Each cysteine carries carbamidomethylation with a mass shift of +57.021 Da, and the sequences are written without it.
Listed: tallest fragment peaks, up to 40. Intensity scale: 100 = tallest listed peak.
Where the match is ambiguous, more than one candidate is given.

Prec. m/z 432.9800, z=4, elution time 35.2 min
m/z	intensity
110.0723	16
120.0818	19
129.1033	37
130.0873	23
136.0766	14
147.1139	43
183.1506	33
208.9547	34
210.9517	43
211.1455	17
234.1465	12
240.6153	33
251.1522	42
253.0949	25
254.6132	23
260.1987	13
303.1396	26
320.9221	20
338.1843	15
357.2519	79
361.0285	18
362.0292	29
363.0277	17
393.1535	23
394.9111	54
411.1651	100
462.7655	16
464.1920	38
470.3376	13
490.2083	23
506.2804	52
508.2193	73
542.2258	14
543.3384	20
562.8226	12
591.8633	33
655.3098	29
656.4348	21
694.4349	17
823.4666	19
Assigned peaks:
m/z 110.0723: Imm-H
m/z 129.1033: y1-H2O
m/z 130.0873: y1-NH3
m/z 147.1139: y1
m/z 183.1506: int PL-CO
m/z 211.1455: int PL
m/z 251.1522: int HI
m/z 253.0949: b2
m/z 254.6132: b5++
m/z 260.1987: y2
m/z 303.1396: b6++
m/z 338.1843: int SHI
m/z 357.2519: y3
m/z 393.1535: b4-H2O
m/z 411.1651: b4
m/z 462.7655: y8++
m/z 470.3376: y4
m/z 490.2083: b5-H2O
m/z 506.2804: y9++
m/z 508.2193: b5
m/z 562.8226: y10++
m/z 694.4349: y6
m/z 823.4666: y7
Plausible peptides: {"DHGTPPLSTESHIPLK": "secure"}
PTMs: none | Formula: C76H121N21O25 | Theoretical neutral mass: 1727.8842 Da | Matched intensity: 62% | Bonds covered: 12 of 15 | From protein: Protocadherin gamma-A5 (PCDHGA5, Q9Y5G8) | Residues: 426-441 | Taxon: Homo sapiens

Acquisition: Sample origin: Homo sapiens. The data were collected using HCD fragmentation.